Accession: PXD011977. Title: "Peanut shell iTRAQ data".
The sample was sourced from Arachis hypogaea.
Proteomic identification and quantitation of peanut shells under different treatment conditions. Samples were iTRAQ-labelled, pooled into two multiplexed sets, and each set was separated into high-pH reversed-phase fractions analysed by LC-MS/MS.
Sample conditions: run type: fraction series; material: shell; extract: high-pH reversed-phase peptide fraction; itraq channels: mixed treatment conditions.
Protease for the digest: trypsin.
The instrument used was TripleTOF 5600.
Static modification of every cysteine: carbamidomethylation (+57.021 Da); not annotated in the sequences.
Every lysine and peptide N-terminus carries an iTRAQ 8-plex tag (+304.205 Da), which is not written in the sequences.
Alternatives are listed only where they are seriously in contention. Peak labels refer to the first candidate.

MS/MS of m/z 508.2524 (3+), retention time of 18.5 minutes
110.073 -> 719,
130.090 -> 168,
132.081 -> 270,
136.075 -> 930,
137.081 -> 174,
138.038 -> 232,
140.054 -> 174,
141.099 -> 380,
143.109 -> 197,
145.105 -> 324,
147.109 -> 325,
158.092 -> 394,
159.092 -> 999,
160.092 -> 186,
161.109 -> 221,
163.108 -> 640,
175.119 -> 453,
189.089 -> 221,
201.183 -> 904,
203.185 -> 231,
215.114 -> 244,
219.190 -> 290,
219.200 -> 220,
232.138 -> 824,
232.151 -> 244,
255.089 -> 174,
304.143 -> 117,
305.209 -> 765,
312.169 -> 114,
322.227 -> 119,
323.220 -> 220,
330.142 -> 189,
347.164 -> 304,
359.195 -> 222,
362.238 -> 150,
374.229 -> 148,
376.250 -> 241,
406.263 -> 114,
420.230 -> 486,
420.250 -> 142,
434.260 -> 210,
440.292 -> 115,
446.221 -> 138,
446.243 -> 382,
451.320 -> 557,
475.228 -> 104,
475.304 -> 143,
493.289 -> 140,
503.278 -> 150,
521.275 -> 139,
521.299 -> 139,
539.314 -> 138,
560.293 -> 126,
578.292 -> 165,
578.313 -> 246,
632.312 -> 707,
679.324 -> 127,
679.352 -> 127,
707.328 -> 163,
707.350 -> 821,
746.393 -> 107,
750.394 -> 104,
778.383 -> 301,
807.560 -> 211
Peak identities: 159.092 [imm. W] | 232.138 [y2] | 707.350 [b4] | 305.209 [whole tag] | 632.312 [y5] | 175.119 [y1] | 158.092 [y1-NH3] | 446.243 [y4] | 347.164 [y3] | 778.383 [b5] | 578.313 [b3] | 215.114 [y2-NH3] | 330.142 [y3-NH3] | 503.278 [b2-H2O] | 493.289 [a2] | 679.352 [a4] | 560.293 [b3-H2O] | 750.394 [a5]
Call: DTGEALWVDGR
ID confidence: confident
Modified residues: only the fixed ones
Precursor mass error: -24.7 ppm
Bonds covered: 8 of 10
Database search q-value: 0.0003
Neutral mass: 1521.735 Da